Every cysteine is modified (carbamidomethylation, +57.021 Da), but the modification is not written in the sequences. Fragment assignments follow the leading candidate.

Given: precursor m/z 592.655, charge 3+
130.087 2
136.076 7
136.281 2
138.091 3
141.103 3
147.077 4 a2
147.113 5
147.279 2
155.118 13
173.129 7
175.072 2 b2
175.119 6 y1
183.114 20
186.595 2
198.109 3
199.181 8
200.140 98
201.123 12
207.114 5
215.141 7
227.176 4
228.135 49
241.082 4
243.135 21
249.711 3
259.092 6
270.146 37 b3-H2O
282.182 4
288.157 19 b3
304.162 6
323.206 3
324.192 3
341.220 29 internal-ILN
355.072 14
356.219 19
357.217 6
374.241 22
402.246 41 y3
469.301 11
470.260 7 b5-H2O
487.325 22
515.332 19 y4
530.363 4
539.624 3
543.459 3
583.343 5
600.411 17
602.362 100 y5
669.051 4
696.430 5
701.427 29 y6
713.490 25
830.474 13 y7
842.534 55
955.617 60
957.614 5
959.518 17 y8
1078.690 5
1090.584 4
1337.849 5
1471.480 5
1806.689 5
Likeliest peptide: SSLISSLEEEVSILNR
P(correct): 0.99
Modifications: none | Formula: C75H130N20O29 | Intensity explained: 35% | Observed mass: 1774.943 Da | Residues whose order the peaks leave open: I4-E8, L14-N15

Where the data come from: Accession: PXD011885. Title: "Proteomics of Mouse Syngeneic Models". Taxonomy: Mus musculus. Lysis in 100 mM sodium carbonate; 20,000 g pellet as membrane fraction solubilised in RIPA; FASP digestion with trypsin/LysC; nano-LC C18 EASY-Spray column on Q Exactive, label-free (LFQ). The sample: strain: EL4; tumor type: T cell lymphoma; extract: membrane-enriched fraction. Protease used: trypsin. For these measurements the instrument was Q Exactive and fragmentation was done by HCD.